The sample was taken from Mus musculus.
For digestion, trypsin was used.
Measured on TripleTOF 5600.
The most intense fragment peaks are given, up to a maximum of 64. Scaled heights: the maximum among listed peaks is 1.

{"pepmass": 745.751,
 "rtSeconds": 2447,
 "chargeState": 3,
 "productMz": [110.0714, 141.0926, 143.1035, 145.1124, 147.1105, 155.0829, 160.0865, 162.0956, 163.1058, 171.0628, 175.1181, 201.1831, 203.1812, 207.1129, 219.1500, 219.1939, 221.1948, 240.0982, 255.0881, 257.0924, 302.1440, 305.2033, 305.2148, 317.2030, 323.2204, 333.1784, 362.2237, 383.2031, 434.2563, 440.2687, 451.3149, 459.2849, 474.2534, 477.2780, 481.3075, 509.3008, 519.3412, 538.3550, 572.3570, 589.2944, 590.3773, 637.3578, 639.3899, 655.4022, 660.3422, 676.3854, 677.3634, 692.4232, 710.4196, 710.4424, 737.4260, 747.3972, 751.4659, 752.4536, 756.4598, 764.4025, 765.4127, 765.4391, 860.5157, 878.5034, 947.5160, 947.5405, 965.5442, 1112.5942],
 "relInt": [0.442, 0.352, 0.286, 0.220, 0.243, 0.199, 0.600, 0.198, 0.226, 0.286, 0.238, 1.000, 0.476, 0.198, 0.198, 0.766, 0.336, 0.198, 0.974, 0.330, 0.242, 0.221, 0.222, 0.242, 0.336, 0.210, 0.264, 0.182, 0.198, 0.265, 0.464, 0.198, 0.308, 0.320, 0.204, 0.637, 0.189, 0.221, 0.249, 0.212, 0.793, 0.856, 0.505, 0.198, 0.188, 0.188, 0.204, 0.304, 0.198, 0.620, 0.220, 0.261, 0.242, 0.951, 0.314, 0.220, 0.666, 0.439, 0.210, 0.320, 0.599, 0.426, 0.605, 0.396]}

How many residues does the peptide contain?
Number of residues: 15.

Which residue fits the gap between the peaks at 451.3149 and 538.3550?
Delta = 87.0401; match: serine (S) (residue mass 87.0320).

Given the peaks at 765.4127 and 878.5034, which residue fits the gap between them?
gap=113.0907; residue=leucine or isoleucine (L/I); residue mass=113.0841

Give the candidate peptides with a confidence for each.
(+304.21)-GFQQISFVNSIATSK(+304.21) [99%]

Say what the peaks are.
y1 451.31 | y2 538.36 | y3 639.39 | y4 710.44 | b2 509.30 | b3 637.36 | b4 765.41 | b5 878.50 | b6 965.54 | b7 1112.59 | y4-H2O 692.42 | b4-H2O 747.40 | b6-H2O 947.52 | a2 481.31 | a4 737.43

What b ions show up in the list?
b2, b3, b4, b5, b6 and b7.

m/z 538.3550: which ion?
Ion y2 is the peak at m/z 538.3550: the last 2 residues (SK), charge 1+.